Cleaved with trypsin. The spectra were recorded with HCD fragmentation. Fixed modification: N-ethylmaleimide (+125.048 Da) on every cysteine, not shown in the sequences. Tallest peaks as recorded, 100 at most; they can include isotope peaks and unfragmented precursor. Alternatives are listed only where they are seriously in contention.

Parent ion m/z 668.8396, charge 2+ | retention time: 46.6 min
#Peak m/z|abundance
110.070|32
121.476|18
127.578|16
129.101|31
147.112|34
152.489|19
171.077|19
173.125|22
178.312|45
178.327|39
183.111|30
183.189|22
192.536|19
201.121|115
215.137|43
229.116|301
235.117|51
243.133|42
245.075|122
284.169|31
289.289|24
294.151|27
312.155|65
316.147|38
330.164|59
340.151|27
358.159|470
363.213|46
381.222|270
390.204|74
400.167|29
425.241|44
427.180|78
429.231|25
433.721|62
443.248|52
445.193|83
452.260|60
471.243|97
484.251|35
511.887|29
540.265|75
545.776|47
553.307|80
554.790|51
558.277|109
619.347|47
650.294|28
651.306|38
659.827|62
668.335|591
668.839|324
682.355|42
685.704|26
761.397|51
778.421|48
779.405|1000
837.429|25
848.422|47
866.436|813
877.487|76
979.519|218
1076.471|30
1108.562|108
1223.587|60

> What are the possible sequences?
LDELSPETAPHK
Conf.: 0.99

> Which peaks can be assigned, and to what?
110.070 H immonium
129.101 y1-H2O
147.112 y1
201.121 a2
215.137 internal EL-CO
229.116 b2
235.117 internal PH
243.133 internal EL
245.075 internal DE
284.169 y2
330.164 a3
340.151 b3-H2O
358.159 b3
363.213 y3-H2O
381.222 y3
390.204 y7(2+)
433.721 y8(2+)
443.248 a4
445.193 internal DELS
452.260 y4
471.243 b4
540.265 b5-H2O
545.776 y10-H2O(2+)
553.307 y5
554.790 y10(2+)
558.277 b5
659.827 precursor-H2O(2+)
668.839 precursor(2+)
682.355 y6
761.397 y7-H2O
779.405 y7
848.422 y8-H2O
866.436 y8
979.519 y9
1108.562 y10
1223.587 y11

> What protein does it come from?
Cation-transporting ATPase (AAT19DRAFT_16275, A0A2T0A679, Rhodotorula toruloides), residues 1550 to 1561 (not unique: other genes encoding it, 3).